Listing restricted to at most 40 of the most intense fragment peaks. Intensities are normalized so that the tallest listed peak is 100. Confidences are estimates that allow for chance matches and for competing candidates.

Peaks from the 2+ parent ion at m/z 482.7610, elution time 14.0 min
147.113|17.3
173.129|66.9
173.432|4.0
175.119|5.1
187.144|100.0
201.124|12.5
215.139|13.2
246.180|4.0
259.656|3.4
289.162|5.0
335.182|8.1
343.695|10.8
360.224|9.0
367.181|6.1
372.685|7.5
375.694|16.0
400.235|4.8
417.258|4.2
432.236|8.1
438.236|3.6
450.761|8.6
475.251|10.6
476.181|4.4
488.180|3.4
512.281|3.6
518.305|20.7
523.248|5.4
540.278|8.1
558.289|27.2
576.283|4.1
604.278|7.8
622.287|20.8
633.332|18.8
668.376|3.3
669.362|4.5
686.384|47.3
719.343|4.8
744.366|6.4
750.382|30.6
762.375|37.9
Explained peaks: 147.113 = y1, 246.180 = y2, 360.224 = y3, 475.251 = y4, 622.287 = y5, 750.382 = y6, 375.694 = y6^2+, 432.236 = y7^2+, 215.139 = b2, 719.343 = b6, 558.289 = y5-CH4SO, 604.278 = y5-H2O, 686.384 = y6-CH4SO, 343.695 = y6-CH4SO^2+, 367.181 = y6-NH3^2+, 400.235 = y7-CH4SO^2+, 187.144 = a2, 450.761 = p-CH4SO^2+, 476.181 = int M[Oxidation]DNV
Sequences that fit:
#1 TLKM[Oxidation]DNVK [0.99]
Modified residues: oxidation on M4
Molecular formula: C40H73N11O14S
Calculated monoisotopic mass: 963.5059 Da
Mass error: +1.6 ppm
Share of listed intensity explained: 60%
Cleavages seen: 7 of 7
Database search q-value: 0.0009
Source protein: ATP-dependent RNA helicase CshA (CD630_07610, Q189V7)
Observed mass: 963.507 Da
Residues whose order the peaks leave open: none
Apparently also in the isolation window: SLEDTKNR/2 at m/z 481.75, with 175.119 = y1, 201.124 = b2, 289.162 = y2, 417.258 = y3, 518.305 = y4, 633.332 = y5, 762.375 = y6

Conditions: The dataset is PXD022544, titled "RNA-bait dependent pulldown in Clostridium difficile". Material from Clostridioides difficile 630 was analysed. RNA-binding proteins of Clostridium difficile strain 630 were captured from cell lysate with biotinylated bait RNAs on streptavidin beads and identified by mass spectrometry. Experimental condition: strain: 630; material: cell lysate; extract: RNA-bait pull-down eluate (streptavidin beads). The digest was prepared with trypsin. Precursors were fragmented using HCD; instrument: Orbitrap Fusion.